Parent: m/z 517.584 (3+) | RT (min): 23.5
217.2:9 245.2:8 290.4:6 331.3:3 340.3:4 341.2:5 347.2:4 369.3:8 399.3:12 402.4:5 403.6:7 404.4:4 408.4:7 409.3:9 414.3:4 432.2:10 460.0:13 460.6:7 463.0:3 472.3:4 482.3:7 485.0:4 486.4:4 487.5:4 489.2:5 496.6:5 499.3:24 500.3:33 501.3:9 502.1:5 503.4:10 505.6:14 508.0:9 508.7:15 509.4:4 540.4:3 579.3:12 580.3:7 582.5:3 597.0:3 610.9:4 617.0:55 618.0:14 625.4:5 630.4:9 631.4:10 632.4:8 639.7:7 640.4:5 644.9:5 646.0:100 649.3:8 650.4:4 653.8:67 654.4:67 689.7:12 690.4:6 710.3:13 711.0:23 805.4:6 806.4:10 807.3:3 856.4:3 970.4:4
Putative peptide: unassigned
Observed mass: 1549.730 Da

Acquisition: The material is from Chlamydomonas reinhardtii. Sample details: run type: fraction series; material: whole cells; fraction: 50. Protein digestion was performed with trypsin. Acquired with CID fragmentation. MS2 resolution: low (0.5 m/z tolerance).